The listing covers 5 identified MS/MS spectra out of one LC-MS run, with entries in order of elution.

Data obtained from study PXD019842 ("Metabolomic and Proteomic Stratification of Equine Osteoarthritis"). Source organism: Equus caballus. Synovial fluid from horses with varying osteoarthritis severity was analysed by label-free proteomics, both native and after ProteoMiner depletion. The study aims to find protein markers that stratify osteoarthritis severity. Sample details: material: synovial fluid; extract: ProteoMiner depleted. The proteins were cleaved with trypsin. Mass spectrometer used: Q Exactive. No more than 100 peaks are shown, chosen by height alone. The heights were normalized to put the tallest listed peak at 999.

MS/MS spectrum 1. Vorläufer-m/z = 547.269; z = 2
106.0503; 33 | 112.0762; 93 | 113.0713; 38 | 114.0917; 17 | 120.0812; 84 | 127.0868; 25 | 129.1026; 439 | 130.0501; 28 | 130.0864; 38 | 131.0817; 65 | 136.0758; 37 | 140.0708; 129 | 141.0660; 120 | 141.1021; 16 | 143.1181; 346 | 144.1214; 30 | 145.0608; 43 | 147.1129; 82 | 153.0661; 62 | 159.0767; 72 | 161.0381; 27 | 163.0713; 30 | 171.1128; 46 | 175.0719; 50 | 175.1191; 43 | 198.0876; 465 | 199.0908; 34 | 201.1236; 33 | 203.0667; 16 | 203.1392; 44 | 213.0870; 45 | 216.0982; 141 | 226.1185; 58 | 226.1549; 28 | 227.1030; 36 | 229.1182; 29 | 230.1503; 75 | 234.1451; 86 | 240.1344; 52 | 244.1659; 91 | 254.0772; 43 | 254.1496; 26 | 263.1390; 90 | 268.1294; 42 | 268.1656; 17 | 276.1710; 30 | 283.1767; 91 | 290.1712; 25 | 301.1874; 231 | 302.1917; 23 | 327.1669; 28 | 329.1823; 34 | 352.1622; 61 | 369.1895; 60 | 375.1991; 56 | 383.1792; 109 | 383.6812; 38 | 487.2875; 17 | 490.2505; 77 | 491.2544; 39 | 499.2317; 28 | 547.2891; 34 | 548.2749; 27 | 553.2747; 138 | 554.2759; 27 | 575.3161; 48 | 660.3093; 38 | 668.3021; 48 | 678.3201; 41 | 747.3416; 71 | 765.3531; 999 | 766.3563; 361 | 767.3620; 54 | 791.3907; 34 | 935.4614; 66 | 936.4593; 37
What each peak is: 106.0503 y1+, 120.0812 imm(F), 131.0817 a2+, 141.0660 b2-H2O+, 143.1181 GI-CO internal, 144.1214 GI-CO internal isotope, 145.0608 y2-H2O+, 159.0767 b2+, 163.0713 y2+, 171.1128 GI internal, 198.0876 b3-H2O+, 199.0908 b3-H2O+ isotope, 213.0870 PD internal, 216.0982 b3+, 268.1656 GIP internal, 301.1874 a4+, 302.1917 a4+ isotope, 329.1823 b4+, 369.1895 PDR internal, 383.1792 y7++, 383.6812 y7++ isotope, 553.2747 y5+, 554.2759 y5+ isotope, 660.3093 PDRFSG internal, 668.3021 y6+, 747.3416 y7-H2O+, 765.3531 y7+, 766.3563 y7+ isotope, 767.3620 y7+ 2nd isotope, 935.4614 y9+, 936.4593 y9+ isotope
Matches:
  ASGIPDRFSGS (prob. 99%)

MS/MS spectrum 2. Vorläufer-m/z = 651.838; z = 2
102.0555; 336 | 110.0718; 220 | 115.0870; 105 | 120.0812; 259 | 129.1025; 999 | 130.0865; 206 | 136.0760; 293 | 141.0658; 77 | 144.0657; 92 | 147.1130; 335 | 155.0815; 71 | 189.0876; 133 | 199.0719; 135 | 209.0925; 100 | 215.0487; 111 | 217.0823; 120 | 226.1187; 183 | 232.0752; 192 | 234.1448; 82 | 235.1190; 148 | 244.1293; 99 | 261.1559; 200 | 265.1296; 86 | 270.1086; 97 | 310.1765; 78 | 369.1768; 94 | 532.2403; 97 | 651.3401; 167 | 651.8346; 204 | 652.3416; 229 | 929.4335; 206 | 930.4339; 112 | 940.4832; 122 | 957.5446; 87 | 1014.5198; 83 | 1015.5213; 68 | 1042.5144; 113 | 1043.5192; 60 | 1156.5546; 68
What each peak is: 102.0555 imm(E), 129.1025 y1-H2O+, 130.0865 y1-NH3+, 147.1130 y1+, 189.0876 a2+, 199.0719 b2-H2O+, 217.0823 b2+, 244.1293 y2-NH3+, 261.1559 y2+, 651.8346 precursor++, 652.3416 precursor++ isotope, 929.4335 b8+, 930.4339 b8+ isotope, 957.5446 y8+, 1014.5198 a9+, 1015.5213 a9+ isotope, 1042.5144 b9+, 1043.5192 b9+ isotope, 1156.5546 b10+
Matches:
  DTEGLRQELNK (prob. 90%)

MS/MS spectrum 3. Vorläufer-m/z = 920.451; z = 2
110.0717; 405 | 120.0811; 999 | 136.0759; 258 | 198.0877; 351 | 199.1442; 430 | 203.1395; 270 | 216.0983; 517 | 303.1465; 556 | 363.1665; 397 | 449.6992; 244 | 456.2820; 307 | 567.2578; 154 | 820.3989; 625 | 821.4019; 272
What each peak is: 110.0717 imm(H), 120.0811 imm(F), 136.0759 imm(Y), 198.0877 b2-H2O+, 216.0983 b2+, 303.1465 y2+, 363.1665 b3+, 567.2578 y4+
Matches:
  NTFAEVTGLSPGVTYHF (prob. 90%)

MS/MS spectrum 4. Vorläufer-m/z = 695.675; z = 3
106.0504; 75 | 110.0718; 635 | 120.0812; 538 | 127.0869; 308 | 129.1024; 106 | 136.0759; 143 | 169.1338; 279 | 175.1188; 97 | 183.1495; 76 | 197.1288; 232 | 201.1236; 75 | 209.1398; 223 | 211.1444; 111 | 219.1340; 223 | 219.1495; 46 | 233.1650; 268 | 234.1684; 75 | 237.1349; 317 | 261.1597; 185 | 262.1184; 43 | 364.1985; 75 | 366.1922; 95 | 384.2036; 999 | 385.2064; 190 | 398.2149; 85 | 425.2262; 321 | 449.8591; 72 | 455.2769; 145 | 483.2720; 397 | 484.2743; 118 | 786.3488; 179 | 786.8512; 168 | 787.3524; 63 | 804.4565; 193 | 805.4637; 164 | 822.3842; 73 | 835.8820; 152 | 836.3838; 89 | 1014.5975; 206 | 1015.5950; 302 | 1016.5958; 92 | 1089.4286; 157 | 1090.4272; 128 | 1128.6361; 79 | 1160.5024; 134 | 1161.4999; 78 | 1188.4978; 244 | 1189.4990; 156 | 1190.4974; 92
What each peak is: 106.0504 y1+, 110.0718 imm(H), 120.0812 imm(F), 169.1338 VP-CO internal, 197.1288 VP internal, 201.1236 y2-H2O+, 209.1398 VH-CO internal, 219.1340 y2+, 219.1495 a2+, 237.1349 VH internal, 366.1922 b3-H2O+, 384.2036 b3+, 385.2064 b3+ isotope, 455.2769 a4+, 483.2720 b4+, 484.2743 b4+ isotope, 786.3488 b14++, 786.8512 b14++ isotope, 787.3524 b14++ 2nd isotope, 835.8820 b15++, 836.3838 b15++ isotope
Matches:
  FVHVPDTFDGHFDGVPVIS (prob. 90%)

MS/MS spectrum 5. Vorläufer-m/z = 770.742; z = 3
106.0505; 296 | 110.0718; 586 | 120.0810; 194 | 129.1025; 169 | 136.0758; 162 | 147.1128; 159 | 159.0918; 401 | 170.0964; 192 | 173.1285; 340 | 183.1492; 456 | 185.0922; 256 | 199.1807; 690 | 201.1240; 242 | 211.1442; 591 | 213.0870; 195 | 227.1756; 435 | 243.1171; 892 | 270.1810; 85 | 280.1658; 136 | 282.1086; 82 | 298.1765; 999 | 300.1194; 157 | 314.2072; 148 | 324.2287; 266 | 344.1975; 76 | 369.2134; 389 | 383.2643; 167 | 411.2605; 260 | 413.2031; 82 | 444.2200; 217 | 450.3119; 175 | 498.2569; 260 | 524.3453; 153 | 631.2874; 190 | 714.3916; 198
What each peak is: 106.0505 y1+, 110.0718 imm(H), 159.0918 imm(W), 199.1807 a2+, 201.1240 y2-H2O+, 227.1756 b2+, 280.1658 LSP-H2O internal, 282.1086 PDS-H2O internal, 298.1765 LSP internal, 300.1194 PDS internal, 314.2072 b3+, 324.2287 PLL internal, 383.2643 a4+, 411.2605 b4+, 413.2031 LPDS internal, 524.3453 b5+, 631.2874 y6+
Matches:
  LLSPLLPDSLTTWEIHGMSLS (prob. 85%)